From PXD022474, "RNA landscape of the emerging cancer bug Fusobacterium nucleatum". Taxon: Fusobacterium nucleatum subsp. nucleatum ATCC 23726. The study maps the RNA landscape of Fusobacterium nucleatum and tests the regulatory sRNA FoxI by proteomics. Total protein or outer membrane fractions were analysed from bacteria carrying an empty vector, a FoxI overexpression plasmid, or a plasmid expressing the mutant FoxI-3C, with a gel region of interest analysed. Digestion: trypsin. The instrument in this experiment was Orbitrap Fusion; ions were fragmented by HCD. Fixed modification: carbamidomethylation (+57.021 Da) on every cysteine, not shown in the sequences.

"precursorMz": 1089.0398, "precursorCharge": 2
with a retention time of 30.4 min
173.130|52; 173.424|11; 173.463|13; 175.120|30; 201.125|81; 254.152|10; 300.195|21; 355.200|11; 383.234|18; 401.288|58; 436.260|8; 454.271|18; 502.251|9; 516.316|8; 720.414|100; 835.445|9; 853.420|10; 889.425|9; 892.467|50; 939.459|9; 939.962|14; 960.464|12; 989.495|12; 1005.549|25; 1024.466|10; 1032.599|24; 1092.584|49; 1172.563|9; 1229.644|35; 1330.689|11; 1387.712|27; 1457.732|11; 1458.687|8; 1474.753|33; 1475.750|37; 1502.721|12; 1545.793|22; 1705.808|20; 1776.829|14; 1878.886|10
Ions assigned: [(173.130, "a2"), (175.120, "y1"), (201.125, "b2"), (300.195, "b3"), (383.234, "b4-H2O"), (401.288, "y3"), (454.271, "b5-H2O"), (516.316, "y4"), (720.414, "y6"), (835.445, "y7"), (853.420, "y16^2+"), (892.467, "y8"), (939.459, "y18^2+"), (939.962, "y18^2+ M+1"), (1005.549, "y9"), (1092.584, "y10"), (1172.563, "b12"), (1229.644, "y11"), (1330.689, "y12"), (1387.712, "y13"), (1457.732, "y14-NH3"), (1474.753, "y14"), (1475.750, "y14 M+1"), (1545.793, "y15"), (1705.808, "y16"), (1776.829, "y17")]
Shortlist:
1) SIVTACASGTHSIGDGFDLIR (99%)
PTMs: only the fixed ones
Formula: C92H149N27O32S
Backbone bonds with an ion: 17 of 20
Protein match: 3-oxoacyl-[acyl-carrier-protein] synthase 2 (fabF, D5RC74)
Protein's organism: Fusobacterium nucleatum
Measured neutral mass: 2176.065 Da
Order taken from the database: S1-I2, G16-F17